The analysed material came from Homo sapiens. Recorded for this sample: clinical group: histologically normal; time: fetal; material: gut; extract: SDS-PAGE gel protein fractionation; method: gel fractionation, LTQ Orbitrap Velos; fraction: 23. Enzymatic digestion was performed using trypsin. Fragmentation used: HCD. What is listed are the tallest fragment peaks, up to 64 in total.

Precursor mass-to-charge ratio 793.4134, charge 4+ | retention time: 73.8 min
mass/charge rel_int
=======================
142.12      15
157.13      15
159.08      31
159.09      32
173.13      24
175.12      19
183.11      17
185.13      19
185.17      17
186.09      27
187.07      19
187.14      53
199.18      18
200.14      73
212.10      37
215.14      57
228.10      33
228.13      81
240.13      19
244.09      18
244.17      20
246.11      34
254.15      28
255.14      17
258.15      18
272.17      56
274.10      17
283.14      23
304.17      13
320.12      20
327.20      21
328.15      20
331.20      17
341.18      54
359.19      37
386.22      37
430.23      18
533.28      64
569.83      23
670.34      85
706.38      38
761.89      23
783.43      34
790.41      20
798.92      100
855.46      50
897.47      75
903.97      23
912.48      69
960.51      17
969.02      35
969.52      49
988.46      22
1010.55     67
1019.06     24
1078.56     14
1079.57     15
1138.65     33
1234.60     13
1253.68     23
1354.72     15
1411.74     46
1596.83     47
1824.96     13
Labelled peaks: 798.92 [y14 2+] | 670.34 [y5] | 228.13 [IN internal] | 897.47 [y7] | 200.14 [IN-CO internal] | 912.48 [y16 2+] | 1010.55 [y8] | 533.28 [y4] | 215.14 [b2] | 272.17 [y2] | 341.18 [b4-H2O] | 187.14 [a2] | 855.46 [y15 2+] | 969.52 [y17 2+ M+1] | 1596.83 [y14] | 1411.74 [y12] | 706.38 [y12 2+] | 386.22 [y3] | 359.19 [b4] | 212.10 [NP internal] | 969.02 [y17 2+] | 783.43 [y6] | 246.11 [TGS internal] | 228.10 [TGS-H2O internal] | 1138.65 [y9] | 159.08 [TG internal] | 254.15 [b3-H2O] | 186.09 [GQ internal] | 1253.68 [y10] | 761.89 [y13-NH3 2+] | 903.97 [y16-NH3 2+] | 569.83 [y9 2+] | 988.46 [b11] | 327.20 [VIN internal] | 320.12 [DGF internal] | 790.41 [y14-NH3 2+] | 244.17 [a3] | 187.07 [AD internal] | 240.13 [GSI-H2O internal] | 185.13 [IA internal] | 175.12 [y1] | 258.15 [GSI internal] | 244.09 [ADG internal] | 274.10 [DGT internal] | 331.20 [a4] | 960.51 [y17-NH3 2+] | 255.14 [y2-NH3] | 1354.72 [y11] | 157.13 [IA-CO internal] | 304.17 [GFV internal] | 1234.60 [b13]
Candidate: ITGSIADGTDGFVINLGQGTDKLNLHFNPR
Estimated probability: 99%
Also possible: none
PTMs: none
Theoretical neutral mass: 3169.6156 Da
Precursor error: +2.8 ppm
Share of listed intensity explained: 88%
Source protein: Galectin-2 (LGALS2, P05162)